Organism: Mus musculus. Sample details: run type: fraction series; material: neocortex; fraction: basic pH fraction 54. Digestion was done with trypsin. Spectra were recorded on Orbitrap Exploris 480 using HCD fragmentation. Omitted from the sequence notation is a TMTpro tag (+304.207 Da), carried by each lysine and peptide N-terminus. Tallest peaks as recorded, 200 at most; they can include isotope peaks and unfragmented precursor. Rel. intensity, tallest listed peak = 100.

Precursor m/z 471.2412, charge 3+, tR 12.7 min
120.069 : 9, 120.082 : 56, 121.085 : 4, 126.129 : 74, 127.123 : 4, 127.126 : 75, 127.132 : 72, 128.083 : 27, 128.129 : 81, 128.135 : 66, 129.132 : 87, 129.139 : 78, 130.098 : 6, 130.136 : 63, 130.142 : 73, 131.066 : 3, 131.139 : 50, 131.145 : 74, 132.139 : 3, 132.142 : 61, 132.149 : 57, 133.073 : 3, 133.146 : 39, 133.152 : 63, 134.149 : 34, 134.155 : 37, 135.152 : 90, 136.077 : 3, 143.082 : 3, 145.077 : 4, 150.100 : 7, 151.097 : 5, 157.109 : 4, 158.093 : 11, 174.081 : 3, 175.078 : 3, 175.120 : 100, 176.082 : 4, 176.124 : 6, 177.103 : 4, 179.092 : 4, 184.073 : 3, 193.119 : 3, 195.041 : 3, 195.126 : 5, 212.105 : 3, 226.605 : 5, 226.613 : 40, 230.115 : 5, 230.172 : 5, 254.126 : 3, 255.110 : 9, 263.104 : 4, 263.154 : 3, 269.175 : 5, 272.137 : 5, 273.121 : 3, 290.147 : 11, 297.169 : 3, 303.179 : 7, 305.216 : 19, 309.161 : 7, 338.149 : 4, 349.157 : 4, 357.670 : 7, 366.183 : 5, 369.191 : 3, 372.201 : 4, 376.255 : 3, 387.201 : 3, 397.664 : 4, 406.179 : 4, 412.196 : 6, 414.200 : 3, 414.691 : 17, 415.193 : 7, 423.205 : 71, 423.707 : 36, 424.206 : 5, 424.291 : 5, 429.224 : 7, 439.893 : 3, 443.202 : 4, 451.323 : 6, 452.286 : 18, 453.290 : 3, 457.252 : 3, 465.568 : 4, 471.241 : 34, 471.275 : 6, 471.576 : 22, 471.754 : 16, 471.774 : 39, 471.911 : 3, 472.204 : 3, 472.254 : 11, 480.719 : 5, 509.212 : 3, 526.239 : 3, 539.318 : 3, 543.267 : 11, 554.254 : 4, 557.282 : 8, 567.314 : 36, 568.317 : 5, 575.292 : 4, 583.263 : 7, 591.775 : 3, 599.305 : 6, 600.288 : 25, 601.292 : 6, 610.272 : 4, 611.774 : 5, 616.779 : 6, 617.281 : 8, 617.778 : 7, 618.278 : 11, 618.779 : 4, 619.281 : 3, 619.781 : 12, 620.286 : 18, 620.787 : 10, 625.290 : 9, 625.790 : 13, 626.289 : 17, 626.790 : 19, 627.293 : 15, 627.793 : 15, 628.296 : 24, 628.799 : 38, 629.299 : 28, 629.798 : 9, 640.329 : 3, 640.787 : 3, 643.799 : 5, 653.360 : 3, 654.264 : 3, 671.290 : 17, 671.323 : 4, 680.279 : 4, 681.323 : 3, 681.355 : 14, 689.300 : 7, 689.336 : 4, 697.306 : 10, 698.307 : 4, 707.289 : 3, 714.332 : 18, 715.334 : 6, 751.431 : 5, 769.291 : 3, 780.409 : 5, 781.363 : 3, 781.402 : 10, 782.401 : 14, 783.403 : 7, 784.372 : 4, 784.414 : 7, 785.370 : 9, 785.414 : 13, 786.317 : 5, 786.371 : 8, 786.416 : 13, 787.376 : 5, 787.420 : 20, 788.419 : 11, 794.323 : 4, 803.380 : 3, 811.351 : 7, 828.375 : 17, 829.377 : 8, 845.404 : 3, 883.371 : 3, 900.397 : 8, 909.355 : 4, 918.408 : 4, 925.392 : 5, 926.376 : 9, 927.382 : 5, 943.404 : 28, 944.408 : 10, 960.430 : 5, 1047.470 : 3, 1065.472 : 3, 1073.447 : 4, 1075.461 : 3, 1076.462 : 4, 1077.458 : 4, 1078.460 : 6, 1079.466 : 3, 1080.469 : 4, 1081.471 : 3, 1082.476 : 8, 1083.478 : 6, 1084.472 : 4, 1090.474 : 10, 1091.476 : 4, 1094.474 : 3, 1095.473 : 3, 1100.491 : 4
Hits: {"FDNNGNRDR": "very high, 99%"}
Mods: only the fixed ones
Formula: C51[13C]7H91N19[15N]2O20
Intensity explained: 66%
Organism: Mus musculus
Residues the ladder does not order: G5-R7
Fragment ions:
  175.12 y1
  290.15 y2
  309.16 y5 2+
  366.18 y6 2+
  845.40 y7
  423.21 y7 2+
  960.43 y8
  480.72 y8 2+
  452.29 b1
  567.31 b2
  681.36 b3
  157.11 y1-H2O
  158.09 y1-NH3
  272.14 y2-H2O
  273.12 y2-NH3
  429.22 y3-NH3
  543.27 y4-NH3
  599.31 y5-H2O
  600.29 y5-NH3
  714.33 y6-NH3
  357.67 y6-NH3 2+
  828.38 y7-NH3
  414.20 y7-H2O 2+
  414.69 y7-NH3 2+
  943.40 y8-NH3
  424.29 a1
  539.32 a2
  653.36 a3
  465.57 parent-NH3 3+
  471.24 parent 3+
  443.20 internal-GNRD
  120.08 Imm-F
  305.22 tag ion
  126.13 reporter ion
  127.12 reporter ion
  127.13 reporter ion
  127.13 reporter ion
  128.13 reporter ion
  128.14 reporter ion
  129.13 reporter ion
  129.14 reporter ion
  130.14 reporter ion
  130.14 reporter ion
  131.14 reporter ion
  131.15 reporter ion
  132.14 reporter ion
  132.14 reporter ion
  132.15 reporter ion
  133.15 reporter ion
  133.15 reporter ion
  134.15 reporter ion
  134.16 reporter ion
  135.15 reporter ion
  121.09 Imm-F 13C
  176.12 y1 13C
  415.19 y7-NH3 2+ 13C
  423.71 y7 2+ 13C
  424.21 y7 2+ 13C2
  453.29 b1 13C
  471.58 parent 3+ 13C
  471.91 parent 3+ 13C2
  568.32 b2 13C
  601.29 y5-NH3 13C
  715.33 y6-NH3 13C
  829.38 y7-NH3 13C
  944.41 y8-NH3 13C